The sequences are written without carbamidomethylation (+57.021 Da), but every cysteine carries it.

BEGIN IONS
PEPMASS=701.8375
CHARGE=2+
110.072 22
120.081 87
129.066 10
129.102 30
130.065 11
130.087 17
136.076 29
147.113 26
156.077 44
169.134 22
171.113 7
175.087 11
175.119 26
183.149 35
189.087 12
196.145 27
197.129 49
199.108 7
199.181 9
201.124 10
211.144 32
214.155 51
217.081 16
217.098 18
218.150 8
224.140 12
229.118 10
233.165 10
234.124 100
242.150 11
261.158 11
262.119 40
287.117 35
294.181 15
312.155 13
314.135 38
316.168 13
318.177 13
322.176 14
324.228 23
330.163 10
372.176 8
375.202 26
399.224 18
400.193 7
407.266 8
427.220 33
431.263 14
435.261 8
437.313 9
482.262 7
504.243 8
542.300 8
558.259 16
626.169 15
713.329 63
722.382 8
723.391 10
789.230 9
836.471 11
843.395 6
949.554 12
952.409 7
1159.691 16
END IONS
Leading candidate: NFLDTVPTDIMH (about even)
Neutral mass: 1401.660 Da
Peaks accounted for: 156.08 y1+ +H, 287.12 y2+ +M, 713.33 y6+, 262.12 b2+ +NF, 375.20 b3+ +L, 234.12 a2+, 312.16 internal LDT-H2O, 314.14 internal PTD, 330.16 internal LDT, 399.22 internal TVPT, 427.22 internal PTDI, 558.26 internal PTDIM, 110.07 H immonium, 120.08 F immonium

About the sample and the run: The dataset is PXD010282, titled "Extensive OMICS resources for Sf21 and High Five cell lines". Species listed for the study: Spodoptera frugiperda and Trichoplusia ni. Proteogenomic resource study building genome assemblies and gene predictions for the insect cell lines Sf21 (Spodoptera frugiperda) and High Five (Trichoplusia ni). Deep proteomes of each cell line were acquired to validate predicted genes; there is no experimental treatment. The sample: strain: Sf21; material: cells; extract: tryptic peptides, high pH reversed-phase prefractionated; method: MaxQuant Andromeda peak list, HCD FTMS. Proteolysis was carried out with trypsin. Charge deconvolution was applied to those fragments whose charge was readable.